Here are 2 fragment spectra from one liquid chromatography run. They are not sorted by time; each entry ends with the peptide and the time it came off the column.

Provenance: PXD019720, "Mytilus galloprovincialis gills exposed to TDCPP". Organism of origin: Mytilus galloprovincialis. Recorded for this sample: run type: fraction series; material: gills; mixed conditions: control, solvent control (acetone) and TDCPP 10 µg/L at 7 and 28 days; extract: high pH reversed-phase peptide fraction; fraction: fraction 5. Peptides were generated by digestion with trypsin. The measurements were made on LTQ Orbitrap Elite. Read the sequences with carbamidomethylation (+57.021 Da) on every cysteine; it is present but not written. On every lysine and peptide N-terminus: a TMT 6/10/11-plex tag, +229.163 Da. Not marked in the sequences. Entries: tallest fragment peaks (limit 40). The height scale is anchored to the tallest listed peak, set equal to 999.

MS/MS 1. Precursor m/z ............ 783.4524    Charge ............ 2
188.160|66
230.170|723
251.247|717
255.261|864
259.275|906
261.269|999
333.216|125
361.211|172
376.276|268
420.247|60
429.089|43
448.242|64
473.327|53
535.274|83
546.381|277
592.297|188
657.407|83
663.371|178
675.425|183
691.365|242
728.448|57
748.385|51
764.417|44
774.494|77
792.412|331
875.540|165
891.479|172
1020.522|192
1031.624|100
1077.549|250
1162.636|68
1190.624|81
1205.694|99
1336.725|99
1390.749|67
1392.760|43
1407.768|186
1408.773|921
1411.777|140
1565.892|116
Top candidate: MSSGVTVEGIK
Match probability: 0.99
Fragment assignments:
376.276 → y_1
546.381 → y_3
675.425 → y_4
774.494 → y_5
875.540 → y_6
1031.624 → y_8
1205.694 → y_10
361.211 → b_1
448.242 → b_2
535.274 → b_3
592.297 → b_4
691.365 → b_5
792.412 → b_6
891.479 → b_7
1020.522 → b_8
1077.549 → b_9
1190.624 → b_10
657.407 → y_4-H2O
333.216 → a_1
420.247 → a_2
663.371 → a_5
764.417 → a_6
1162.636 → a_10
1565.892 → parent
230.170 → intact tag
Retention time: 111.8 min

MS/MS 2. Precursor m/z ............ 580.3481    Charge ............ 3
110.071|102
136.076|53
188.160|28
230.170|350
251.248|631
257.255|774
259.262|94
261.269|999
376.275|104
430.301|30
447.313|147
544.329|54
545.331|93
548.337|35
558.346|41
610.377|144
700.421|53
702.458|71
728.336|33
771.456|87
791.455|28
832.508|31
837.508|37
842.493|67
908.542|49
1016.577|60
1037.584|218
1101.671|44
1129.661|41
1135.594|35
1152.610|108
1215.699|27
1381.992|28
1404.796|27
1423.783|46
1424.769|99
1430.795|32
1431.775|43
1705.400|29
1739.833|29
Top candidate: KN[+0.9840]EAGGIYAK
Match probability: 0.99
Fragment assignments:
376.275 → y_1
447.313 → y_2
610.377 → y_3
837.508 → y_6
908.542 → y_7
1037.584 → y_8
1152.610 → y_9
702.458 → b_2
1016.577 → b_6
1129.661 → b_7
1135.594 → y_9-NH3
1101.671 → a_7
136.076 → imm Y
230.170 → intact tag
Retention time: 78.9 min